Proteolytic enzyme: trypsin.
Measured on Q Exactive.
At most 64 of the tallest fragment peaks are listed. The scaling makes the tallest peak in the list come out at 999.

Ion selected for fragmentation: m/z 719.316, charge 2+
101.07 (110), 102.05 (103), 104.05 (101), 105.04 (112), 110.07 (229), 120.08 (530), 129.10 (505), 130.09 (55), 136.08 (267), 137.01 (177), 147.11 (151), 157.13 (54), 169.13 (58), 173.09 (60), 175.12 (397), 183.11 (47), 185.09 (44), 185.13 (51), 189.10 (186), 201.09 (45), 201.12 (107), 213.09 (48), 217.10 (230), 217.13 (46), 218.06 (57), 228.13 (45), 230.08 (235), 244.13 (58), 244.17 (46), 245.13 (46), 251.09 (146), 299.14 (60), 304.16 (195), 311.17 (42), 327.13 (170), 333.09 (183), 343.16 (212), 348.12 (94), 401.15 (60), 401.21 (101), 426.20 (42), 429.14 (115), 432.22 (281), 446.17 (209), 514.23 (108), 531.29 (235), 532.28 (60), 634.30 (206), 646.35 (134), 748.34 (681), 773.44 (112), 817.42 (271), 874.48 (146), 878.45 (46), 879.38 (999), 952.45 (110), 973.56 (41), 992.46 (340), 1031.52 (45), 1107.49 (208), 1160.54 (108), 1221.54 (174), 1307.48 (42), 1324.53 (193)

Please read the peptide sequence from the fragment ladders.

Precursor m/z 719.316 at 2+ works out to 1436.617 Da neutral mass.

y fragments, read from the C-terminus, starting with one water and one proton (19.018):
y1 175.12: +156.10 = R
y2 304.16: +129.04 = E
y3 432.22: +128.06 = Q
y4 531.29: +99.07 = V
y5 634.30: +103.01 = C
y6 748.34: +114.04 = N
y7 879.38: +131.04 = M
y8 992.46: +113.08 = L/I
y9 1107.49: +115.03 = D
y10 1221.54: +114.05 = N
MH+ exceeds the last y ion by 216.08, corresponding to possibly D + T, or E + S (order not shown)

From a start of one proton (1.007), the b ions read from the N-terminal end:
b2 217.10: +216.09 = possibly D + T, or E + S (order not shown)
b4 446.17: +229.07 = possibly D + N (order not shown)

What the steps support is (216.09 Da)NDLMNCVQER; they leave the rest open. L stands for leucine or isoleucine, which have the same mass.

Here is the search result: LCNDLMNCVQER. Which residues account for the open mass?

216.09: LC, 216.093 by calculation
Whole peptide: calculated 1436.621 Da, measured 1436.617.

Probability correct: 99%
Interpreted peaks: Imm-Q at 101.07 | Imm-E at 102.05 | Imm-M at 104.05 | y1 at 175.12 | a2 at 189.10 | b2 at 217.10 | int CN at 218.06 | int VQ at 228.13 | int ND at 230.08 | y2 at 304.16 | int CND at 333.09 | int NDL at 343.16 | b4-NH3 at 429.14 | y3 at 432.22 | b4 at 446.17 | y4 at 531.29 | y5 at 634.30 | y6 at 748.34 | y7 at 879.38 | y8 at 992.46 | y9 at 1107.49 | y10 at 1221.54 | y11 at 1324.53